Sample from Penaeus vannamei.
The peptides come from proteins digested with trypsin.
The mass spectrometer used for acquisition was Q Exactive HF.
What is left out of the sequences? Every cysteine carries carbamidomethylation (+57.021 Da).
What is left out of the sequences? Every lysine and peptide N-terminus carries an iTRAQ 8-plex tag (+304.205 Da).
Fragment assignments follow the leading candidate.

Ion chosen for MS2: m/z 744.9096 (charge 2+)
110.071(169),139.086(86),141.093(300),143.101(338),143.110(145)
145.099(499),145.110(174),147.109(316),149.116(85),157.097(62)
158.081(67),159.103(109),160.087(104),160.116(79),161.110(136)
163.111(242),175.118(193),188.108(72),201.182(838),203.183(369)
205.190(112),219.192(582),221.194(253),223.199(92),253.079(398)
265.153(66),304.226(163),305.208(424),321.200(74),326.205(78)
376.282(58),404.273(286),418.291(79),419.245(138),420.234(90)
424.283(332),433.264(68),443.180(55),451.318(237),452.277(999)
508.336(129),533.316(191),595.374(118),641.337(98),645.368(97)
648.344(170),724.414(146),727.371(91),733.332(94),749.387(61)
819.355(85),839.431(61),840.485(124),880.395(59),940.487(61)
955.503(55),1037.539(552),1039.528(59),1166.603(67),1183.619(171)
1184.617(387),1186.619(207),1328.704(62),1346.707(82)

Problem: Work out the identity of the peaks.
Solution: a1 = 424.28 | int. PTDE = 443.18 | y1 = 451.32 | b1 = 452.28 | y2 = 508.34 | y3 = 595.37 | y4 = 724.41 | y5 = 839.43 | y6 = 940.49 | y7 = 1037.54

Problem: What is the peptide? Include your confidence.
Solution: FPTDESGK (0.99)

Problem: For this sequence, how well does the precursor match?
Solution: Against the calculated m/z of 744.9113, the error is -2.3 ppm.

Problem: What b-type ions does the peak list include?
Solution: b1.

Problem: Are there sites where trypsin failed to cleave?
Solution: No, none.

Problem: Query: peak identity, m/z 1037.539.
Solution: m/z 1037.539 is assigned as y7, that is, the last 7 residues (PTDESGK), charge 1+.